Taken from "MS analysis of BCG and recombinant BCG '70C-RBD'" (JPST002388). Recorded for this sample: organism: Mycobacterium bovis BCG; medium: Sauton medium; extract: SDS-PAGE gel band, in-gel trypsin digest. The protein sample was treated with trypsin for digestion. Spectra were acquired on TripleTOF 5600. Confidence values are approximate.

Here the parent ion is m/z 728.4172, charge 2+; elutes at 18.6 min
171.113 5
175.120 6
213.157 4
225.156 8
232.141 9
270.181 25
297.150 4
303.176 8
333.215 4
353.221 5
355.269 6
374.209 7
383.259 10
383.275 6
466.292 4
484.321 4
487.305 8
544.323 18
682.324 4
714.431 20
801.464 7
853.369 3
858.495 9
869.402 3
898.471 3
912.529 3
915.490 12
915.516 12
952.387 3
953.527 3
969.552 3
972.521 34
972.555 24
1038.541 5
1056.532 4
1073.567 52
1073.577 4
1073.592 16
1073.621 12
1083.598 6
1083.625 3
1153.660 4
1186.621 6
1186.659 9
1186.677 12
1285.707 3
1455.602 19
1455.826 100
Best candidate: VAVITGGGSGIGLAAGR
Certainty: 99%
Modified residues: none
Chemical formula: C62H110N20O20
Share of listed intensity explained: 69%
Backbone bonds with an ion: 14 of 16
Measured neutral mass: 1454.820 Da
Peaks accounted for: 175.12 = y1+, 232.14 = y2+, 303.18 = y3+, 374.21 = y4+, 487.31 = y5+, 544.32 = y6+, 714.43 = y8+, 801.46 = y9+, 858.50 = y10+, 915.49 = y11+, 972.52 = y12+, 1073.57 = y13+, 1186.66 = y14+, 1285.71 = y15+, 171.11 = b2+, 270.18 = b3+, 383.26 = b4+, 484.32 = b5+, 912.53 = b11+, 969.55 = b12+, 1153.66 = b14+, 898.47 = y11-NH3+, 1056.53 = y13-NH3+, 355.27 = a4+, 1455.83 = precursor+